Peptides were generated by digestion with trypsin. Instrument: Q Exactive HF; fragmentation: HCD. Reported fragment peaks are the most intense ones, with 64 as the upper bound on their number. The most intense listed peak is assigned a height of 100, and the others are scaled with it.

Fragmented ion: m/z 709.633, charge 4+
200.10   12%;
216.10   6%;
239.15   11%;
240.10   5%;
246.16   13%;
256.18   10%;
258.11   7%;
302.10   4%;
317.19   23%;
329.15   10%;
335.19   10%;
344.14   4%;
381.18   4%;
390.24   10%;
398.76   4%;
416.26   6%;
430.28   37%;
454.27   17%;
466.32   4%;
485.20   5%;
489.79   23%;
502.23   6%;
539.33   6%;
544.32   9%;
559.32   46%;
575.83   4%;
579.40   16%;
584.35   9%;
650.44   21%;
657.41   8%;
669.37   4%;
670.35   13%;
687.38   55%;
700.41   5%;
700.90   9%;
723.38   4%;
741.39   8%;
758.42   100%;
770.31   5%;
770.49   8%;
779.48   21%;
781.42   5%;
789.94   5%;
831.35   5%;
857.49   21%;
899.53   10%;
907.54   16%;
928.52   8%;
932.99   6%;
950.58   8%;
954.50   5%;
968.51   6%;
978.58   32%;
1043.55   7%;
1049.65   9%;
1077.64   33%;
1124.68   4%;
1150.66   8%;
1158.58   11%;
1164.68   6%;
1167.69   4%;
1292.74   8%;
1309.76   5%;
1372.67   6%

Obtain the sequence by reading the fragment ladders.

The neutral mass calculated from the precursor m/z 709.633 and charge 4+ is 2834.503 Da.

Here is the y series, read from the C-terminus and starting from water plus a proton (19.018):
y2 246.16: +227.14 = tentatively A + R, or L/I + N, or Q + V, order unknown
y3 317.19: +71.03 = A
y4 430.28: +113.09 = L/I
y5 559.32: +129.04 = E
y6 687.38: +128.06 = Q
y7 758.42: +71.04 = A
y8 857.49: +99.07 = V
y9 928.52: +71.03 = A
y10 1043.55: +115.03 = D
y11 1158.58: +115.03 = D
y13 1372.67: +214.09 = tentatively D + V, order unknown
Beyond the last y ion, up to the whole peptide (MH+): 1462.84 = a gap that this step does not resolve

Take a proton (1.007) as the start and read the b series from the N-terminus:
b2 256.18: +255.17 = tentatively R + V, order unknown
b4 466.32: +210.14 = tentatively L/I + P, order unknown
b5 579.40: +113.08 = L/I
b6 650.44: +71.04 = A
b7 779.48: +129.04 = E
b8 907.54: +128.06 = Q
b9 978.58: +71.04 = A
b10 1077.64: +99.06 = V
b11 1164.68: +87.04 = S
b12 1292.74: +128.06 = Q

Between the cleavages of b 1292.74 and y 1372.67, by the precursor mass: 171.11 = K(+43.01)

That gives [255.17][210.14]LAEQAVSQK(+43.01)[214.09]DDAVAQELA[227.14]; these steps do not settle the rest. L = Leu or Ile.

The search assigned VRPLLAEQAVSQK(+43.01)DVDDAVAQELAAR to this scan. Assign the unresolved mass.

255.17: VR, 255.170 by calculation
210.14: PL, 210.137 by calculation
214.09: DV, 214.095 by calculation
227.14: AR, 227.138 by calculation
Calculated mass 2834.489 Da; observed 2834.503 Da.

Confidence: fairly confident, 90%
Interpreted peaks: 200.10 int. QA, 216.10 int. SQ, 239.15 b(2)-NH3, 240.10 int. EQ-H2O, 246.16 y(2), 256.18 b(2), 258.11 int. EQ, 302.10 int. DDA, 317.19 y(3), 329.15 int. AEQ, 335.19 y(6)-H2O++, 390.24 b(7)++, 430.28 y(4), 454.27 b(8)++, 466.32 b(4), 489.79 b(9)++, 502.23 int. SQK(+43.01)D, 539.33 b(10)++, 559.32 y(5), 579.40 b(5), 650.44 b(6), 669.37 y(6)-H2O, 670.35 y(6)-NH3, 687.38 y(6), 741.39 y(7)-NH3, 758.42 y(7), 779.48 b(7), 781.42 b(14)-NH3++, 789.94 b(14)++, 857.49 y(8), 907.54 b(8), 928.52 y(9), 950.58 a(9), 954.50 b(17)++, 978.58 b(9), 1043.55 y(10), 1049.65 a(10), 1077.64 b(10), 1158.58 y(11), 1164.68 b(11), 1292.74 b(12), 1372.67 y(13)